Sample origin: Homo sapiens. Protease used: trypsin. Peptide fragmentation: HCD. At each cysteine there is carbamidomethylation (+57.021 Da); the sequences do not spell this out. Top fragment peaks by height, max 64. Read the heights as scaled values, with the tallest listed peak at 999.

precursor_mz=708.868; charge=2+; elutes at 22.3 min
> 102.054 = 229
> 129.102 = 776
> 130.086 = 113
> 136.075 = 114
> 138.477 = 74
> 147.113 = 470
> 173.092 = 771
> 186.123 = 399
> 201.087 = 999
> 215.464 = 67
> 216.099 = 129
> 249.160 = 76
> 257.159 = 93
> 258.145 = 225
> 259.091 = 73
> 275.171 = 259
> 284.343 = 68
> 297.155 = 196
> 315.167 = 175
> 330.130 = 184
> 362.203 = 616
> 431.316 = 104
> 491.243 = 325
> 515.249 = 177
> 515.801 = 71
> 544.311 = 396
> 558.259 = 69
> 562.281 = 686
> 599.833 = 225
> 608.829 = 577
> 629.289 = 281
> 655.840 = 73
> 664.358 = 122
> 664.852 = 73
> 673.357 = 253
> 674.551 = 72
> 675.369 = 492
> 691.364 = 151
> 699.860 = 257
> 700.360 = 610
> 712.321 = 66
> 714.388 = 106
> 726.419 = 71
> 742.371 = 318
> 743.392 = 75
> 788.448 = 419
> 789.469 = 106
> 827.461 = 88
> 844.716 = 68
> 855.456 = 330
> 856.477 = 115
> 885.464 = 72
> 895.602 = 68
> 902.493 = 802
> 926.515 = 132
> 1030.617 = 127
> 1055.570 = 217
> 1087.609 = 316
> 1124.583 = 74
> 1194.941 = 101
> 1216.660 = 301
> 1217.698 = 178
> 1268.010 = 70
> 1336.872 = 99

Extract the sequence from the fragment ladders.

Precursor m/z 708.868 at 2+ works out to 1415.721 Da neutral mass.

For the y series, read from the C-terminus and start from water plus a proton (19.018):
y1 147.113: +128.095 = K
y2 275.171: +128.058 = Q
y3 362.203: +87.032 = S
y4 491.243: +129.040 = E
y5 562.281: +71.038 = A
y6 675.369: +113.088 = L/I
y7 788.448: +113.079 = L/I
y8 902.493: +114.045 = N
y10 1087.609: +185.116 = a gap, perhaps G + K
y11 1216.660: +129.051 = E
Taking the last y ion from MH+ leaves 200.07 = a gap, perhaps A + E

The b series is read from the N-terminus and starts from a proton (1.007):
b2 201.087: +200.080 = a gap, perhaps A + E
b3 330.130: +129.043 = E
b5 515.249: +185.119 = a gap, perhaps G + K
b6 629.289: +114.040 = N
b7 742.371: +113.082 = L/I
b8 855.456: +113.085 = L/I

These steps get as far as <gap 200.080>E<gap 185.119>NLLAESQK, leaving the gaps open. Leu and Ile weigh the same, so both are written L.

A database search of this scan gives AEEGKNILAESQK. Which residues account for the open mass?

Gap 200.080 -> AE (200.080)
Gap 185.119 -> GK (185.116)
Whole peptide: calculated 1415.726 Da, measured 1415.721.

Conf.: near certain, 99%
Marked peaks: 102.054: imm E, 129.102: y1-H2O, 130.086: y1-NH3, 147.113: y1, 173.092: a2, 186.123: internal-GK, 201.087: b2, 216.099: internal-SQ, 257.159: y2-H2O, 258.145: y2-NH3, 259.091: internal-EE, 275.171: y2, 297.155: internal-EGK-H2O, 315.167: internal-EGK, 330.130: b3, 362.203: y3, 491.243: y4, 515.249: b5, 515.801: y9^2, 544.311: y10^2, 562.281: y5, 608.829: y11^2, 629.289: b6, 673.357: y12^2, 675.369: y6, 699.860: precursor-H2O^2, 700.360: precursor-NH3^2, 742.371: b7, 788.448: y7, 827.461: a8, 855.456: b8, 885.464: y8-NH3, 902.493: y8, 1087.609: y10, 1216.660: y11